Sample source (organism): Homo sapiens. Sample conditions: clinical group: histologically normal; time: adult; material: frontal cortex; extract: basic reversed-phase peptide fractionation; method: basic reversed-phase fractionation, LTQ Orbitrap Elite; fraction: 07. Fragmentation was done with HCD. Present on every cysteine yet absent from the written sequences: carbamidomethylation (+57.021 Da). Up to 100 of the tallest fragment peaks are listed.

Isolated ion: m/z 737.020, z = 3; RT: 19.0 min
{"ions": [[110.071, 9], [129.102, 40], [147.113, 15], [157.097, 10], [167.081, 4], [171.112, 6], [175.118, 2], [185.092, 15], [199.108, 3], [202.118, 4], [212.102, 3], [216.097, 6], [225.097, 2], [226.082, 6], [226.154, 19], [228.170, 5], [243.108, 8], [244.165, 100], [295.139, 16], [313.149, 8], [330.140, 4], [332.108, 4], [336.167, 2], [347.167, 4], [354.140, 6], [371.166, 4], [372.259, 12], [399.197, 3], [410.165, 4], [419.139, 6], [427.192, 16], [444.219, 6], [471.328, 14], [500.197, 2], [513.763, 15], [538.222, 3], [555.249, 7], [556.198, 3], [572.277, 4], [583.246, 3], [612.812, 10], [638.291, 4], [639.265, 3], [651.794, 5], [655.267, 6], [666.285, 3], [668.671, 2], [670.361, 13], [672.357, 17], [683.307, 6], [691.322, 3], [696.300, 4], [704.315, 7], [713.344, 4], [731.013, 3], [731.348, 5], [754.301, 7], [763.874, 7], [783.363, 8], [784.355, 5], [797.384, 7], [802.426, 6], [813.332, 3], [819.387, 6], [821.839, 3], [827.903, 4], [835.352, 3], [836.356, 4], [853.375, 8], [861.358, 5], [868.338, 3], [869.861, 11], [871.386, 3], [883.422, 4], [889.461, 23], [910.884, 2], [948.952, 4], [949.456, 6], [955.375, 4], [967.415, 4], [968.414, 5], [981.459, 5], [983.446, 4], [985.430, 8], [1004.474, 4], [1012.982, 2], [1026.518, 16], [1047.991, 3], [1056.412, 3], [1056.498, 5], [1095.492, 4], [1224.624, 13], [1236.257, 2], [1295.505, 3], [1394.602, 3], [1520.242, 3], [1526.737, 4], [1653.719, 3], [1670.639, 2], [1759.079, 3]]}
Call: PSQNQQTSNPTHSSEDVKPK - almost certain
Modified residues: none; Elemental formula: C90H145N29O36; Protein: LIM and calponin homology domains-containing protein 1 (LIMCH1, Q9UPQ0); Order not shown by the fragments: P10-T11, S14-D16
Annotation: y1 = 147.113 | y2 = 244.165 | y3 = 372.259 | y4 = 471.328 | y7 = 802.426 | y8 = 889.461 | y9 = 1026.518 | y9²⁺ = 513.763 | y11 = 1224.624 | y11²⁺ = 612.812 | y13²⁺ = 713.344 | y14 = 1526.737 | y14²⁺ = 763.874 | y15²⁺ = 827.903 | y17²⁺ = 948.952 | y18²⁺ = 1012.982 | y19²⁺ = 1056.498 | b2 = 185.092 | b3 = 313.149 | b4 = 427.192 | b5 = 555.249 | b6 = 683.307 | b7 = 784.355 | b8 = 871.386 | b9 = 985.430 | b13²⁺ = 704.315 | b16²⁺ = 869.861 | b18²⁺ = 983.446 | y1-H2O = 129.102 | y2-H2O = 226.154 | y15-NH3²⁺ = 819.387 | y16-NH3²⁺ = 883.422 | y18-NH3²⁺ = 1004.474 | y19-NH3²⁺ = 1047.991 | b2-H2O = 167.081 | b3-H2O = 295.139 | b4-NH3 = 410.165 | b5-NH3 = 538.222 | b6-NH3 = 666.285 | b8-H2O = 853.375 | b9-H2O = 967.415 | b12-H2O²⁺ = 651.794 | b16-NH3²⁺ = 861.358 | b17-NH3²⁺ = 910.884 | a2 = 157.097 | a4 = 399.197 | precursor-H2O³⁺ = 731.013 | precursor-NH3³⁺ = 731.348 | internal PT-CO = 171.112 | internal PT = 199.108 | internal NP = 212.102 | internal SQ = 216.097 | internal HS = 225.097 | internal VK = 228.170 | internal QN = 243.108 | internal SQN = 330.140 | internal SED = 332.108 | internal PTH = 336.167 | internal QNQ = 371.166 | internal SSED = 419.139 | imm. H = 110.071 | y17²⁺ 13C = 949.456